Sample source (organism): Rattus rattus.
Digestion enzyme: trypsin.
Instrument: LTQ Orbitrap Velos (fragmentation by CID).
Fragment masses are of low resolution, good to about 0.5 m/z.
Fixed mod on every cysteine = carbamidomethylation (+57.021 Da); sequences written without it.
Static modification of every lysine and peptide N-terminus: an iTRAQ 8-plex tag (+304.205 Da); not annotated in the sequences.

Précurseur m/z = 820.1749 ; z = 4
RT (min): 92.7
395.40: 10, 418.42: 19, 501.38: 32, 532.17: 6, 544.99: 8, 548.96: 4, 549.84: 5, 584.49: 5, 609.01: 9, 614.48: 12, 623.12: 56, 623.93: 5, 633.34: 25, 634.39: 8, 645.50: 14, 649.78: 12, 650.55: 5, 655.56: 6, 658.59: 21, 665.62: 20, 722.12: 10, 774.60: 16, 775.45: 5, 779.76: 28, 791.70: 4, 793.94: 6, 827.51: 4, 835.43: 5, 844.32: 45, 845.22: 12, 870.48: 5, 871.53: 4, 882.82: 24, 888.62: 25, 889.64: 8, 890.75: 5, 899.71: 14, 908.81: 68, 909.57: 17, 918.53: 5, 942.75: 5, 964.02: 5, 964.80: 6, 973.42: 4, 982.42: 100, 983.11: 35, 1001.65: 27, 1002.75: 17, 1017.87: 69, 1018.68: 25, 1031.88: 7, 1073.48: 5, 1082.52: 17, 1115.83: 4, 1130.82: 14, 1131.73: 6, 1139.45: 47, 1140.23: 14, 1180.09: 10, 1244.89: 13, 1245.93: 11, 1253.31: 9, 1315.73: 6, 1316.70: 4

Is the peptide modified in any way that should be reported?
No, there is none to report.

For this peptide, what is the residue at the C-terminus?
R (arginine).

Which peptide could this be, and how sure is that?
* IGGLENLNEAFEEDIIQSVLRPSNCR (0.99)

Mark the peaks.
y6++ 395.40
b1 418.42
y8++ or b7++ 501.38
y9++ 544.99
y10++ 609.01
b9++ 623.12
y5 633.34
y5 isotope 634.39
b4 645.50
b10++ 658.59
y11++ 665.62
y12++ or y18+++ 722.12
b5 774.60
b5 isotope 775.45
y13++ 779.76
y14++ 844.32
b6 888.62
b6 isotope 889.64
y15-H2O++ 899.71
y15++ 908.81
b14++ 918.53
y16++ 982.42
y8 or b7 1001.65
y17++ 1017.87
y18++ 1082.52
b8 1115.83
b18++ or y19++ 1139.45
b9 1244.89
b9 isotope 1245.93
b10 1315.73
b10 isotope 1316.70

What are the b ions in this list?
b1, b4, b5, b6, b8, b9, b10 and b14.

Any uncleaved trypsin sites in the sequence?
Zero.

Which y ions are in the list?
y5, y6, y9, y10, y11, y13, y14, y15, y16, y17 and y18.